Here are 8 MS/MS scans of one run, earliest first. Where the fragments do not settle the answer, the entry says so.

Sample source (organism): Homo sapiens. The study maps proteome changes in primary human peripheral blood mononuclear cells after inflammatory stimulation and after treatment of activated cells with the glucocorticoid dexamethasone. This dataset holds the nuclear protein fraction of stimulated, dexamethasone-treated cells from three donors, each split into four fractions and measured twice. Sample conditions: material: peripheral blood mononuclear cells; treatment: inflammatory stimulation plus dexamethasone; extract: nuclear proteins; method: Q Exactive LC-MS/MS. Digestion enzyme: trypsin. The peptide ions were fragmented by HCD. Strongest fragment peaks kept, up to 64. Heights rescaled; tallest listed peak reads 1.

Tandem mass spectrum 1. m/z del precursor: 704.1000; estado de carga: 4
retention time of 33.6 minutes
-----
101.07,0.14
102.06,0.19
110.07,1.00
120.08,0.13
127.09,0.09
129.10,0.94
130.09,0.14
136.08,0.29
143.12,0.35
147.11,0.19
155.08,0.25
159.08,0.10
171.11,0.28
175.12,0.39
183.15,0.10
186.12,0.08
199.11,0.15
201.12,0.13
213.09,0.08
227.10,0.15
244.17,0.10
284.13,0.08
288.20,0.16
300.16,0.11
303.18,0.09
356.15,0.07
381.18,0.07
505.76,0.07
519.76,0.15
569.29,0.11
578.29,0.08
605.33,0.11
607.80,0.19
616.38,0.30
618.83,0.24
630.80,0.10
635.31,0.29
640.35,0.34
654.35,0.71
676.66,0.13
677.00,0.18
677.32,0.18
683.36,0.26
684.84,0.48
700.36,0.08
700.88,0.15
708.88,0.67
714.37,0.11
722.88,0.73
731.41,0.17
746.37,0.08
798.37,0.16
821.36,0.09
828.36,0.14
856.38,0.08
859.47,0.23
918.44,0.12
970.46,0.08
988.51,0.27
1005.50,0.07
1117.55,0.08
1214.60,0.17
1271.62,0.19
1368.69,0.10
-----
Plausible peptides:
1) RGAGAGGPREEVVAHPGPEEQDSLLQR at M+1 (90%)
Modifications: none; Explained intensity: 56%; Backbone bonds with an ion: 14 of 26; Source protein: Histone-lysine N-methyltransferase 2B (KMT2B, Q9UMN6); Residues: 1047-1073; Taxon: Homo sapiens
Assignments:
101.07,Imm-Q
102.06,Imm-E
110.07,Imm-H
127.09,int. GP-CO
143.12,int. VA-CO
155.08,int. GP
171.11,int. VA
175.12,y1
199.11,int. PE-CO
201.12,int. SL
227.10,int. PE
284.13,int. GPE
303.18,y2
356.15,int. PEE
381.18,int. PGPE
519.76,b11^2
569.29,b12^2
607.80,y10^2
616.38,y5
618.83,b13^2
654.35,b14^2
684.84,y12^2
722.88,b15^2
731.41,y6
859.47,y7
988.51,y8
1117.55,y9
1214.60,y10
1271.62,y11
1368.69,y12

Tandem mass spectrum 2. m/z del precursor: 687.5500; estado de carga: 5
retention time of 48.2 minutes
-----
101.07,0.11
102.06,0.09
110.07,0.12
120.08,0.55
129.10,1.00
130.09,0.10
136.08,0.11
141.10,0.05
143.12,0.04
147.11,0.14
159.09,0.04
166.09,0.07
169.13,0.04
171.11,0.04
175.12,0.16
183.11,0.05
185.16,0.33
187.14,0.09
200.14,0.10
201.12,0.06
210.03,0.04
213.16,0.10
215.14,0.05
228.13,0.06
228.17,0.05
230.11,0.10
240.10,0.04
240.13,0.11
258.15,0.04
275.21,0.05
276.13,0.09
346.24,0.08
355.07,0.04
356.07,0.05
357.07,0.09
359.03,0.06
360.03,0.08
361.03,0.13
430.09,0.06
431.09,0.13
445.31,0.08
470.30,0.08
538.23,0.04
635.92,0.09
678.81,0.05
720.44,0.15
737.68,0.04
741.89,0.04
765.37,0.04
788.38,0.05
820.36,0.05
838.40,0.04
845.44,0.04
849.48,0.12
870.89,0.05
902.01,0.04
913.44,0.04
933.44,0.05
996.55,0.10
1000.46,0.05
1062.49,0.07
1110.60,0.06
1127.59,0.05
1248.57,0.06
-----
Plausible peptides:
1) IVKEPTSHDNKDIC[+57.0215]KSDAGNLNFEFQVAKK at M+1 (80%)
2) IVKEPTSHDN[+0.9840]KDIC[+57.0215]KSDAGNLNFEFQVAKK (5%)
3) something unlisted (15%)
Source protein: E3 SUMO-protein ligase RanBP2 (RANBP2, P49792); Residues: 1322-1351; Taxon: Homo sapiens
Assignments, taking the likeliest candidate:
101.07,Imm-Q
102.06,Imm-E
110.07,Imm-H
120.08,Imm-F
129.10,y1-H2O
130.09,y1-NH3
147.11,y1
185.16,a2
213.16,b2
275.21,y2
346.24,y3
445.31,y4
470.30,b4
538.23,int. NFEF
720.44,y6
849.48,y7
996.55,y8
1110.60,y9

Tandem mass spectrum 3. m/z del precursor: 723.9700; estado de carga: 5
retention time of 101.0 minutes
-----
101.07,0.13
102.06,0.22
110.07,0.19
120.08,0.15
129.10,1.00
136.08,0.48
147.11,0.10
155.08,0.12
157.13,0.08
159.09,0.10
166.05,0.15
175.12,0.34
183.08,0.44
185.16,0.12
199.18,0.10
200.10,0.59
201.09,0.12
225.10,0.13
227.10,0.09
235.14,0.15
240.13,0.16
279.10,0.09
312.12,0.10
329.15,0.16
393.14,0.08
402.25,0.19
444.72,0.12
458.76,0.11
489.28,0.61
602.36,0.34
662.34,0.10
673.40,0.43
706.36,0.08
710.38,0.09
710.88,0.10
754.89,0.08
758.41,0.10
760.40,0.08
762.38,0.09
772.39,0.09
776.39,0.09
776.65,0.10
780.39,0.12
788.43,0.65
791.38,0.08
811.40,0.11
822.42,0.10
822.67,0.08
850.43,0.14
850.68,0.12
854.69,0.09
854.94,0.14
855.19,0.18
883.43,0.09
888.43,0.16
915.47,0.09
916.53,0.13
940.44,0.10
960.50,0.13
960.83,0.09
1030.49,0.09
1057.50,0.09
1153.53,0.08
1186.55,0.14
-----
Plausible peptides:
1) AQEALSHTEQSKSELSSRLDTLSAEKDALSGAVR at M+1 (80%)
2) AQEALSHTEQ[+0.9840]SKSELSSRLDTLSAEKDALSGAVR (10%)
The 1 Da shift has two readings: isotope or deamidation.
Source protein: Huntingtin-interacting protein 1-related protein (HIP1R, O75146); Residues: 531-564; Taxon: Homo sapiens
Assignments, taking the likeliest candidate:
101.07,Imm-Q
102.06,Imm-E
110.07,Imm-H
175.12,y1
183.08,b2-NH3
200.10,b2
312.12,b3-NH3
329.15,b3
402.25,y4
458.76,y9^2
489.28,y5
602.36,y6
673.40,y7
788.43,y8
811.40,b15-H2O^2
916.53,y9

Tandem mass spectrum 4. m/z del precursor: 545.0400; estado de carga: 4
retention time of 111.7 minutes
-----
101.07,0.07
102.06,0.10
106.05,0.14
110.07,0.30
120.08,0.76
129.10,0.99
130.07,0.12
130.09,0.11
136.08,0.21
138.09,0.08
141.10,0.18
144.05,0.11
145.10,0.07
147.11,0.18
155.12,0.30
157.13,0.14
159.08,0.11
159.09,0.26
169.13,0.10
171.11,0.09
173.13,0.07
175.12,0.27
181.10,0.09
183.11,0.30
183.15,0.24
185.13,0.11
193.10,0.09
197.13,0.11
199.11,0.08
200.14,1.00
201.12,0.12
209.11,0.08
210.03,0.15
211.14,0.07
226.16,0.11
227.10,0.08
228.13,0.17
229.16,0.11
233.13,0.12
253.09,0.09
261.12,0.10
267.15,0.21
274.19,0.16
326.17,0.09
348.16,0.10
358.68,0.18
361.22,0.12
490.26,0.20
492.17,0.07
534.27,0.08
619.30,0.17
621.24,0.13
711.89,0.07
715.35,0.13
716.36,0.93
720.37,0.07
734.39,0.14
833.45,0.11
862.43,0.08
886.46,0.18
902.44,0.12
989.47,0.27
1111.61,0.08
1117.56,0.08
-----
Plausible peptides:
1) NLPLDHASLVKSWPEEVSR (99%)
Modifications: none; Explained intensity: 37%; Backbone bonds with an ion: 9 of 18; Source protein: Histone-lysine N-methyltransferase SETD1A (SETD1A, O15047); Residues: 1209-1227; Taxon: Homo sapiens
Assignments:
102.06,Imm-E
110.07,Imm-H
159.09,Imm-W
175.12,y1
200.14,a2
228.13,b2
326.17,int. PLD
358.68,y6^2
361.22,y3
490.26,y4
534.27,int. PLDHA
619.30,y5
716.36,y6
902.44,y7
989.47,y8
1117.56,y9

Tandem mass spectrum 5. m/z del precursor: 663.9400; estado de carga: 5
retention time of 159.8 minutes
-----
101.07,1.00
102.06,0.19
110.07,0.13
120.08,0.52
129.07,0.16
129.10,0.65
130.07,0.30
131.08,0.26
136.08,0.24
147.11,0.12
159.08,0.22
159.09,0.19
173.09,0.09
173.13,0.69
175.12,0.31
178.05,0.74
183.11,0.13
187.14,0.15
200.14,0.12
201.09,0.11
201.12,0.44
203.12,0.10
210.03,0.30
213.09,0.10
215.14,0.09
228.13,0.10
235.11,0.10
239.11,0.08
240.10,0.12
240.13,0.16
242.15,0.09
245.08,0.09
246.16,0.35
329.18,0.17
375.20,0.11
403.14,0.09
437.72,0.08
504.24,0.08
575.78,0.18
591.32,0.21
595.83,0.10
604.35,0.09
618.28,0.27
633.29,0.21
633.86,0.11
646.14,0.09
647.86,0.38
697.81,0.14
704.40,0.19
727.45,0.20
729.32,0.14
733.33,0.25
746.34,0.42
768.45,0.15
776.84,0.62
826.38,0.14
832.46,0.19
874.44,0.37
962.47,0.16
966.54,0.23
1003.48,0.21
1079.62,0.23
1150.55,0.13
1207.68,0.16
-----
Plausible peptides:
1) SLQPDKRLENLLQQVSAEDFEKQNEEAR at M+1 (90%)
Modifications: none; Explained intensity: 65%; Backbone bonds with an ion: 19 of 27; Source protein: Dedicator of cytokinesis protein 8 (DOCK8, Q8NF50); Residues: 203-230; Taxon: Homo sapiens
Assignments:
101.07,Imm-Q
102.06,Imm-E
120.08,Imm-F
131.08,int. SA-CO
159.08,int. SA
173.09,int. AE-CO
173.13,a2
175.12,y1
183.11,b2-H2O
200.14,int. NL-CO
201.09,int. AE
201.12,b2
213.09,int. PD
228.13,int. NL
242.15,int. LQ
245.08,int. ED
246.16,y2
329.18,b3
375.20,y3
403.14,int. SAED
437.72,y7^2
504.24,y4
575.78,y9^2
591.32,b10^2
618.28,y5
633.29,y10^2
647.86,b11^2
697.81,y11^2
704.40,b12^2
729.32,y6-NH3
733.33,y12^2
746.34,y6
776.84,y13^2
826.38,y14^2
832.46,b14^2
874.44,y7
1003.48,y8
1150.55,y9

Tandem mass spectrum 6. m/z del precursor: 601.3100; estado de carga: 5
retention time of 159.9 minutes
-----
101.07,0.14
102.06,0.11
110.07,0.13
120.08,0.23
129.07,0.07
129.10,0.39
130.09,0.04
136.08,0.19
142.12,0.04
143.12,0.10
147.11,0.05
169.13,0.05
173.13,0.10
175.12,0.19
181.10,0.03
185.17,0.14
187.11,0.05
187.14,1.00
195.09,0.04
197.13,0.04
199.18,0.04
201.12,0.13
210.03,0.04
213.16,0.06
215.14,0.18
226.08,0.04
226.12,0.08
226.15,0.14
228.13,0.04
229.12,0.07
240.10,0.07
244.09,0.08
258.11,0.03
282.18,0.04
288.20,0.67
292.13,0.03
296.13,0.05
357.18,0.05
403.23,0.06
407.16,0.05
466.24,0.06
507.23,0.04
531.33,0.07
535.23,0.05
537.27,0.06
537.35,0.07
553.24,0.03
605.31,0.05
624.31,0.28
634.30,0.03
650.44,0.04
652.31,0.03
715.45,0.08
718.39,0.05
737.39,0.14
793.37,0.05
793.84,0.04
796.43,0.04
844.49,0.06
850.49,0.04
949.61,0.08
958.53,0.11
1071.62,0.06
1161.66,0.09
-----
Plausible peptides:
1) TLEQTGHVSSENKYQDILNEIAKDIR at M+1 (80%)
2) TLEQTGHVSSENKYQ[+0.9840]DILNEIAKDIR (5%)
3) something unlisted (15%)
Source protein: Ras GTPase-activating-like protein IQGAP2 (IQGAP2, Q13576); Residues: 1380-1405; Taxon: Homo sapiens
Assignments, taking the likeliest candidate:
101.07,Imm-Q
102.06,Imm-E
110.07,Imm-H
136.08,Imm-Y
175.12,y1
187.11,int. VS
187.14,a2
195.09,int. GH
197.13,b2-H2O
201.12,int. DI-CO
215.14,b2
226.08,int. EN-H2O
228.13,int. LN
229.12,int. DI
240.10,int. EQ-H2O
244.09,int. EN
258.11,int. EQ
288.20,y2
292.13,int. YQ
296.13,int. TGH
357.18,int. QDI
403.23,y3
407.16,int. YQD
531.33,y4
715.45,y6
844.49,y7
958.53,y8
1071.62,y9

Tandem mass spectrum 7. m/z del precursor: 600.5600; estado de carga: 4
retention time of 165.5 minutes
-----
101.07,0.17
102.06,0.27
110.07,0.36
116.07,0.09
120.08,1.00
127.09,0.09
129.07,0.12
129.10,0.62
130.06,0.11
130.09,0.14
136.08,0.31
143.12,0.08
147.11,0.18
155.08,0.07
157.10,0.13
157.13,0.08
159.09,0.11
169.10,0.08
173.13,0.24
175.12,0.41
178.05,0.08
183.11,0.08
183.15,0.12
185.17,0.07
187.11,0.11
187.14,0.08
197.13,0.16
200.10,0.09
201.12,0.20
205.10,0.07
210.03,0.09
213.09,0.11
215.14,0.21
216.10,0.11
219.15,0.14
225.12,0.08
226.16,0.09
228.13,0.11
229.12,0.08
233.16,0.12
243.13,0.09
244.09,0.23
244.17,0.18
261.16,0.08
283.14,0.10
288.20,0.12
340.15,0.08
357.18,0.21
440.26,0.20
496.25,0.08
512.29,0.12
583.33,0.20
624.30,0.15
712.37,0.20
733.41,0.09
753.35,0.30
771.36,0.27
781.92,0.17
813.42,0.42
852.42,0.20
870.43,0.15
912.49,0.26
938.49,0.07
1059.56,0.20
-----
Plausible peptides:
1) EIDRQEVIN[+0.9840]ELFVTEASHLR (98%)
Modifications: deamidation on N9; Explained intensity: 57%; Backbone bonds with an ion: 11 of 19; Source protein: Rho guanine nucleotide exchange factor 11 (ARHGEF11, O15085); Residues: 732-751; Taxon: Homo sapiens
Assignments:
101.07,Imm-Q
102.06,a1
110.07,Imm-H
120.08,Imm-F
173.13,int. VT-CO
175.12,y1
183.11,int. VT-H2O
201.12,int. VT
215.14,a2
225.12,b2-H2O
229.12,int. ID
233.16,int. LF-CO
243.13,b2
261.16,int. LF
288.20,y2
340.15,b3-H2O
357.18,int. QEV
496.25,b4-H2O
512.29,y4
583.33,y5
624.30,b5-H2O
712.37,y6
753.35,b6-H2O
771.36,b6
813.42,y7
852.42,b7-H2O
870.43,b7
912.49,y8
1059.56,y9

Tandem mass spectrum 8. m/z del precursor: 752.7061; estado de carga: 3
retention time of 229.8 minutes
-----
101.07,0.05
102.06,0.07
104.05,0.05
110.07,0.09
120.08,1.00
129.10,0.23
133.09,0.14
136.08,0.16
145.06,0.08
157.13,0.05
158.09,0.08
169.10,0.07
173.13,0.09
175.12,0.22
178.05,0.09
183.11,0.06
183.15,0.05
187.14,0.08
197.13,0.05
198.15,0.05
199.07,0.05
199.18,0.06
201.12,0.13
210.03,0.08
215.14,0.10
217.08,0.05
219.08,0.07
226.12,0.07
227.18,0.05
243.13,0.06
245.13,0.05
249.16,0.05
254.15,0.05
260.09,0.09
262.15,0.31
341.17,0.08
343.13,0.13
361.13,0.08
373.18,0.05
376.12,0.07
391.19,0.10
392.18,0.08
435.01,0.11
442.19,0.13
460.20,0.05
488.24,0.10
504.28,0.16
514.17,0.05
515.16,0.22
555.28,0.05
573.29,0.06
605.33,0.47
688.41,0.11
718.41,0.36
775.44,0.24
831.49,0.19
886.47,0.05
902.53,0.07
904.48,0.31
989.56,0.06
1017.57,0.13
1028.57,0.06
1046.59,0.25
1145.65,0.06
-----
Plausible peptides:
1) SGDTVLYDMEVGSALLTLESR (99%)
Modifications: none; Explained intensity: 55%; Backbone bonds with an ion: 16 of 20; Source protein: Striatin-4 (STRN4, Q9NRL3); Residues: 612-632; Taxon: Homo sapiens
Assignments:
102.06,Imm-E
104.05,Imm-M
136.08,Imm-Y
145.06,b2
158.09,y1-NH3
173.13,int. TV-CO
175.12,y1
183.11,int. TV-H2O
187.14,int. LT-CO
197.13,int. LT-H2O
199.07,int. DT-H2O
199.18,int. LL-CO
201.12,int. TV
215.14,int. LT
217.08,int. DT
227.18,int. LL
243.13,int. LE
245.13,y2-NH3
260.09,b3
262.15,y2
343.13,b4-H2O
361.13,b4
373.18,y3-H2O
376.12,int. DME
391.19,y3
392.18,int. LYD
442.19,b5-H2O
460.20,b5
504.28,y4
555.28,b6-H2O
573.29,b6
605.33,y5
718.41,y6
831.49,y7
902.53,y8
989.56,y9
1028.57,y10-H2O
1046.59,y10
1145.65,y11